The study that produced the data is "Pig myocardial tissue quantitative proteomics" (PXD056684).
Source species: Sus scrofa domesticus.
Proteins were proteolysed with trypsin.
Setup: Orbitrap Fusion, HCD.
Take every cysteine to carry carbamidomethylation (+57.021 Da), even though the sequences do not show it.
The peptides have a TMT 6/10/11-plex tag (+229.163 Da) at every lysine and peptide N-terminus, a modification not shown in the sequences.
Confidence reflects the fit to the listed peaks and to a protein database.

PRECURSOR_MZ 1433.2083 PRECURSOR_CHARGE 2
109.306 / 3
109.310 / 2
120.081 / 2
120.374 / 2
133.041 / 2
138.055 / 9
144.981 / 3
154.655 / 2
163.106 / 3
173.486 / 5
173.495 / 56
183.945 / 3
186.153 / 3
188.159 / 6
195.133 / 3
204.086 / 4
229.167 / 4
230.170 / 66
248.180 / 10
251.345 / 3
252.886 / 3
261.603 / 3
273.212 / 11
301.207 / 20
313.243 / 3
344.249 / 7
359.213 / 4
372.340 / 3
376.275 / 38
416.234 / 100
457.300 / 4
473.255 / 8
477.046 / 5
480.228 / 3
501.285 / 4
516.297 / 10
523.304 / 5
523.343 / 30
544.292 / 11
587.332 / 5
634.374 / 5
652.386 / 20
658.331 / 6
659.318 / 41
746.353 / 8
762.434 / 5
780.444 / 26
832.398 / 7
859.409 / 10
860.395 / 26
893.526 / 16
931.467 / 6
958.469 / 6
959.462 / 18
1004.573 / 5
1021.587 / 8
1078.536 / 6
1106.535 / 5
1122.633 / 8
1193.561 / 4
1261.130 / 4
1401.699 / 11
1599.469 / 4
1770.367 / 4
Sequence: ADGANSNVFSM(+15.99)FEQTQIQEFK
Confidence in the match: near certain
PTMs: oxidation on M11
Calculated monoisotopic mass: 2864.4057 Da
Precursor mass error: -1.3 ppm
Matched intensity: 56%
Bonds covered: 14 of 20
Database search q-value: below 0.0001
Neutral mass: 2864.402 Da
Matched peaks:
immonium F	120.08
tag ion	230.17
a1+	273.21
b1+	301.21
y1+	376.28
b2+	416.23
b3+	473.26
a4+	516.30
y2+	523.34
b4+	544.29
y3-H2O+	634.37
y3+	652.39
b5+	658.33
y4-H2O+	762.43
y4+	780.44
b7+	859.41
y5+	893.53
b8+	958.47
y6+	1021.59
y7+	1122.63